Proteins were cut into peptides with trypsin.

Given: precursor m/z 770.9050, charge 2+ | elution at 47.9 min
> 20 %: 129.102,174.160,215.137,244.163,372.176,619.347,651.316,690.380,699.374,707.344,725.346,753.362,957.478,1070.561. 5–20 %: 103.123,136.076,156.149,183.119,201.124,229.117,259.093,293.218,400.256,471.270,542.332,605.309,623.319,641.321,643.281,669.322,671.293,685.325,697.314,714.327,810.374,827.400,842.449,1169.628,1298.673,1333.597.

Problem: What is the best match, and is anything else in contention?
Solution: LEEVLDNWAAGVPK
Confidence in the match: 99%

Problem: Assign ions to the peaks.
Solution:
129.102 y1-H2O
244.163 y2
372.176 b3
1070.561 y10
215.137 a2
957.478 y9
1298.673 y12
1169.628 y11
842.449 y8
542.332 y6
400.256 y4
641.321 y12-NH3^2+

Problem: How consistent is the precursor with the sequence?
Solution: The theoretical m/z is 770.9039, which gives an error of +1.4 ppm.

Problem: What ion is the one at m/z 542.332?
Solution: The ion at m/z 542.332 is y6, corresponding to the last 6 residues (AAGVPK), charge 1+.

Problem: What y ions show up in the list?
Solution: y2, y4, y6, y8, y9, y10, y11 and y12.

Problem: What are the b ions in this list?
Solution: b3.